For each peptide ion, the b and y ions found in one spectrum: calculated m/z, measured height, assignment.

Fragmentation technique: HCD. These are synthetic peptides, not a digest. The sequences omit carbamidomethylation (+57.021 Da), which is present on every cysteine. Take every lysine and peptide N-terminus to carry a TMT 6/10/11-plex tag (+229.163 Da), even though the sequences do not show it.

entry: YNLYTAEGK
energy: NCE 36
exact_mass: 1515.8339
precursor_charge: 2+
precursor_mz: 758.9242
masses: [507.276,433.297,620.361,734.425,897.488,393.234,783.424,633.377,562.340,884.472,376.276,1124.615,1084.551,955.509,1010.572,1141.573]
heights: [1000,830,740,690,620,580,580,460,400,360,330,330,290,250,220,120]
label: ["b2+","y2+","b3+","y5+","y6+","b1+","b4+","y4+","y3+","b5+","y1+","y8+","b7+","b6+","y7+","b8+"]

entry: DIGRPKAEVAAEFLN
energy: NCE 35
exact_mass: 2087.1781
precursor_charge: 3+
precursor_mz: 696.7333
masses: [848.493,922.028,133.061,783.972,748.453,246.145,663.401,345.197,712.935,978.570,336.206,671.404,393.213,563.361]
heights: [1000,290,270,230,170,140,80,70,70,30,20,20,10,10]
label: ["b12++","b13++","y1+","b11++","b10++","y2+","b8++","b1+","b9++","b14++","b4++","b4+","y3+","b6++"]

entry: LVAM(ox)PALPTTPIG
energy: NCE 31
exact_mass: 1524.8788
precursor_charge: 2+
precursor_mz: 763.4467
masses: [286.176,941.569,660.395,828.485,585.324,387.224,513.360,442.323,1240.717,189.123,343.254,1139.670,698.408]
heights: [1000,990,520,380,330,150,130,110,90,70,50,40,20]
label: ["y3+","b7+","b4+","b6+","y6+","y4+","b3+","b2+","b10+","y2+","b1+","b9+","y7+"]

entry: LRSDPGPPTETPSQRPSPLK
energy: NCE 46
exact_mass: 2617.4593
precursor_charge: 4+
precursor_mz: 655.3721
masses: [351.211,701.414,926.598,250.181,428.248,376.276,476.774,1238.742,343.254,855.489,293.697,463.803,619.875,770.497,586.413,640.346,525.301,575.825,499.355,670.398,690.870,1141.689,399.737,571.348,785.444,798.467,833.970,882.496,1339.790,490.282,673.445,734.920,1468.832]
heights: [1000,330,190,150,130,120,110,110,100,90,70,70,70,70,60,60,50,50,40,30,30,30,20,20,20,20,20,20,20,10,10,10,10]
label: ["b4++","b4+","y6+","b2++","b6++","y1+","b7++","y9+","b1+","b6+","b3++","y6++","y9++","y5+","y3+","b10++","b8++","b9++","b2+","y10++","b11++","y8+","b5++","y8++","y12++","b5+","y13++","y14++","y10+","y11+++","y4+","y11++","y11+"]

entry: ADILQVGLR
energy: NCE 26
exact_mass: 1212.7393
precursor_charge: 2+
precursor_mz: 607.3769
masses: [416.234,798.520,175.119,869.529,1039.635,926.551,770.461,301.207,913.547,642.402,529.318,685.436,572.352,345.224,444.293]
heights: [1000,790,550,390,380,350,330,250,230,220,130,120,100,90,60]
label: ["b2+","y7+","y1+","b6+","b8+","b7+","b5+","b1+","y8+","b4+","b3+","y6+","y5+","y3+","y4+"]

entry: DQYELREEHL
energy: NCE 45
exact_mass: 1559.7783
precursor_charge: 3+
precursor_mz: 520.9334
masses: [473.256,345.197,765.362,517.777,646.820,636.319,582.298,269.161,132.102,878.446,796.431,683.347,925.474,715.349,398.719,1088.537,342.177]
heights: [1000,870,640,620,520,450,340,270,200,130,70,60,50,40,30,30,20]
label: ["b2+","b1+","b4+","b6++","b8++","b3+","b7++","y2+","y1+","b5+","y6+","y5+","y7+","b9++","y6++","y8+","y5++"]

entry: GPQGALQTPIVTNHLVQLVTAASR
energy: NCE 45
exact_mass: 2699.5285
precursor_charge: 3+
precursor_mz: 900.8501
masses: [640.362,753.446,881.504,569.324,944.552,982.552,1057.636,845.484,175.119,512.303,287.192,717.425,604.341,505.273,404.225,1194.695,1192.689,1409.786,1291.757,1308.738,333.188,1508.854,1718.991,262.151,705.397,1506.848,384.244,822.457,910.523,928.533,1079.605,1621.938]
heights: [1000,540,520,490,380,350,240,200,180,170,150,140,100,90,80,80,70,70,50,50,40,40,40,30,30,20,10,10,10,10,10,10]
label: ["b5+","b6+","b7+","b4+","y9+","b8+","y10+","y8+","y1+","b3+","b1+","y7+","y6+","y5+","y4+","y11+","b10+","y13+","b11+","y12+","y3+","y14+","y16+","y2+","y13++","b13+","b2+","b14++","y17++","b16++","b9+","y15+"]